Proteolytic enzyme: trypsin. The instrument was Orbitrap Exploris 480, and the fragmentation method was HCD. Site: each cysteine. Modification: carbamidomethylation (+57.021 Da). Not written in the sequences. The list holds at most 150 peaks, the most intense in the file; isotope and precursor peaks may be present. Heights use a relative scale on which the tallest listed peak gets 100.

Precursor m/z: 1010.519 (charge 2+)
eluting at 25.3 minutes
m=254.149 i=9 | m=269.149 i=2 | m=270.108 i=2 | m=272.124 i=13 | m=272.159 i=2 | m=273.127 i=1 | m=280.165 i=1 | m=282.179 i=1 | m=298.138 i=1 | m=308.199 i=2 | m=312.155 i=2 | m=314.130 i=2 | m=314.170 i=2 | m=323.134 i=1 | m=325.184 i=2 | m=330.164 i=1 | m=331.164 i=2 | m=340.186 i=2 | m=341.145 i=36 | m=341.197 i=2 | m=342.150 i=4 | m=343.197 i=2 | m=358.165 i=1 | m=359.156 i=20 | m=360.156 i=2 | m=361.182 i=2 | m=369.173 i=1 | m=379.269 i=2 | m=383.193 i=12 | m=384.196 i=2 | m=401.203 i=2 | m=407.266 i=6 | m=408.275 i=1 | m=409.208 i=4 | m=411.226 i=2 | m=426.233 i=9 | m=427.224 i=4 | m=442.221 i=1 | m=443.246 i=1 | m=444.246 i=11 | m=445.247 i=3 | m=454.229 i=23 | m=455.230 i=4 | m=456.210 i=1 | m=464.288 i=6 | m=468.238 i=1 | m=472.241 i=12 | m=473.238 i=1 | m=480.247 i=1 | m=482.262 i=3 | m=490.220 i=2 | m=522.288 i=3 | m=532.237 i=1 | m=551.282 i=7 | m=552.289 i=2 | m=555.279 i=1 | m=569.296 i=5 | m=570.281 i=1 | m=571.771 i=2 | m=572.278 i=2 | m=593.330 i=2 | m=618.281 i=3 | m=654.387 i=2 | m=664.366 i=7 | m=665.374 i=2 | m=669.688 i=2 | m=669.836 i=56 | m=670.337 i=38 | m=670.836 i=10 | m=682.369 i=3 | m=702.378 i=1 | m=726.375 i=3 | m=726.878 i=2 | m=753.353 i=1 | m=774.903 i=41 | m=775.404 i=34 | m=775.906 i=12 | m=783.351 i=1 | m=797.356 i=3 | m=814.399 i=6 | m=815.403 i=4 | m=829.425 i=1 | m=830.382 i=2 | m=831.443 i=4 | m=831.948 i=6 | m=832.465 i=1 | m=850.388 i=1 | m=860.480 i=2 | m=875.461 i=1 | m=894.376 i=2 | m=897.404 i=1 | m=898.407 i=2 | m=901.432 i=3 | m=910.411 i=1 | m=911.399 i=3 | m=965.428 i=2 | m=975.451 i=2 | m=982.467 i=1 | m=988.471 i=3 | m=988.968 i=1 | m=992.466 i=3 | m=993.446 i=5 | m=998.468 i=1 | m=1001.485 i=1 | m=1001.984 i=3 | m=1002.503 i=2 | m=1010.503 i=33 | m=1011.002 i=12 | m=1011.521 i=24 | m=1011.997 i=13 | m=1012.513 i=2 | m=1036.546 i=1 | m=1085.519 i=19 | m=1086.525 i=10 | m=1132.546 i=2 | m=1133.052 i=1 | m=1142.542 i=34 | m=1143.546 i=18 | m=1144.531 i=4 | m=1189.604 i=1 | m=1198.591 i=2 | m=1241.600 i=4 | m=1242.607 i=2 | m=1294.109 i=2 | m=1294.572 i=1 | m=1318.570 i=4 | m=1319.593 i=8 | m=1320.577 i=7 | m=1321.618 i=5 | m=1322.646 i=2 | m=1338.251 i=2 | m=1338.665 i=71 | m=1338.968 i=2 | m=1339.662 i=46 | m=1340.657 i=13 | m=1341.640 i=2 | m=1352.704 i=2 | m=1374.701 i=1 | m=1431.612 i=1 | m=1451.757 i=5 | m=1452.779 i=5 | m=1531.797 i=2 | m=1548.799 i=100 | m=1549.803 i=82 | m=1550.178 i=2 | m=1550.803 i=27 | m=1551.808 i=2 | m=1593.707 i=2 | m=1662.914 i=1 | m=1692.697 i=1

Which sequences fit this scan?
AEASIPLPVGPSSPVQEGER
Match confidence: 99%

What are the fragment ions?
254.149 (internal-PVG) | 272.124 (b3) | 272.159 (internal-ASI) | 273.127 (b3+i) | 308.199 (internal-PLP) | 325.184 (internal-PVQ) | 341.145 (b4-H2O) | 342.150 (b4-H2O+i) | 359.156 (b4) | 360.156 (b4+i) | 361.182 (y3) | 401.203 (internal-EASI) | 407.266 (internal-PLPV) | 444.246 (a5) | 445.247 (a5+i) | 454.229 (b5-H2O) | 455.230 (b5-H2O+i) | 464.288 (internal-PLPVG) | 472.241 (b5) | 490.220 (y4) | 551.282 (b6-H2O) | 552.289 (b6-H2O+i) | 569.296 (b6) | 571.771 (y11²⁺) | 618.281 (y5) | 664.366 (b7-H2O) | 665.374 (b7-H2O+i) | 669.836 (y13²⁺) | 670.337 (y13²⁺+i) | 670.836 (y13²⁺+2i) | 682.369 (b7) | 726.375 (y14²⁺) | 726.878 (y14²⁺+i) | 774.903 (y15²⁺) | 775.404 (y15²⁺+i) | 775.906 (y15²⁺+2i) | 814.399 (y7) | 815.403 (y7+i) | 831.443 (y16²⁺) | 831.948 (y16²⁺+i) | 860.480 (b9-H2O) | 901.432 (y8) | 988.471 (y9) | 1085.519 (y10) | 1086.525 (y10+i) | 1142.542 (y11) | 1143.546 (y11+i) | 1241.600 (y12) | 1242.607 (y12+i) | 1321.618 (y13-NH3) | 1338.665 (y13) | 1339.662 (y13+i) | 1340.657 (y13+2i) | 1451.757 (y14) | 1531.797 (y15-NH3) | 1548.799 (y15) | 1549.803 (y15+i) | 1550.803 (y15+2i) | 1551.808 (y15+3i)

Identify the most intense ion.
m/z 1548.799 = y15; the last 15 residues (PLPVGPSSPVQEGER), charge 1+.

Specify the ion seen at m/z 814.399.
m/z 814.399 is identified as y7, representing the last 7 residues (PVQEGER), charge 1+.